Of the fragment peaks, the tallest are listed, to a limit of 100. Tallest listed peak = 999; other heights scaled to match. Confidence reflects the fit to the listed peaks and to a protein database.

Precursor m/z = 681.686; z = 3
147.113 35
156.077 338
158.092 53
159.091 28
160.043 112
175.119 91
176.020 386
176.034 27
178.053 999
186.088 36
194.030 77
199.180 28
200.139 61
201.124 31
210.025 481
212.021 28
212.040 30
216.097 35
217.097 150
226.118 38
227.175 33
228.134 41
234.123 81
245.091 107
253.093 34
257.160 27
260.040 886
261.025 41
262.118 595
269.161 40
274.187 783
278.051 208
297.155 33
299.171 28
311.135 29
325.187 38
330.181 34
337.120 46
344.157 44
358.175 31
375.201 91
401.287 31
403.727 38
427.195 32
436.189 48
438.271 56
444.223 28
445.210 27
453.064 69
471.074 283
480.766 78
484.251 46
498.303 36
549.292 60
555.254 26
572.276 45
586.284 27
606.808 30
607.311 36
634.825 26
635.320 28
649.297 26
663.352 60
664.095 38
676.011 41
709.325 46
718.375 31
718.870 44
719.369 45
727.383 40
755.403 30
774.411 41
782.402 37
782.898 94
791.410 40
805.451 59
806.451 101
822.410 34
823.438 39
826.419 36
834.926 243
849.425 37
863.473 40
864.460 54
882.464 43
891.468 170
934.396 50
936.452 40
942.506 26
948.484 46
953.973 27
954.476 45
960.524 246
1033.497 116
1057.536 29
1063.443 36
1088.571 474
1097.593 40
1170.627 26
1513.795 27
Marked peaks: 156.077 is y1, 216.097 is internal GAS, 234.123 is a2, 245.091 is b2-NH3, 257.160 is internal KGA, 262.118 is b2, 269.161 is y2, 344.157 is internal SQQ, 358.175 is b3-NH3, 375.201 is b3, 403.727 is y8²⁺, 444.223 is b4-H2O, 445.210 is b4-NH3, 480.766 is y10²⁺, 484.251 is y5, 549.292 is y11²⁺, 572.276 is b5-H2O, 606.808 is y12²⁺, 607.311 is y12²⁺ 13C, 663.352 is y13²⁺, 676.011 is prec-NH3³⁺, 718.375 is y14-H2O²⁺, 718.870 is y14-NH3²⁺, 719.369 is y14-NH3²⁺ 13C, 727.383 is y14²⁺, 782.402 is y15-H2O²⁺, 782.898 is y15-NH3²⁺, 791.410 is y15²⁺, 806.451 is y8, 826.419 is y16-NH3²⁺, 834.926 is y16²⁺, 863.473 is y9, 882.464 is y17-H2O²⁺, 891.468 is y17²⁺, 942.506 is y10-H2O, 948.484 is y18²⁺, 960.524 is y10, 1097.593 is y11
Ranked matches:
1. FNLSQQIDHPGPPKGASLH | 0.99
Mods: none
Cleavages seen: 14 of 18
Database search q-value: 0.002
Order not shown by the fragments: P12-K14, G15-S17

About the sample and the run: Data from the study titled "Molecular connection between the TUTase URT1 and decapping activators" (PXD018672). The biological material was derived from Arabidopsis thaliana. Proteins were proteolysed with trypsin.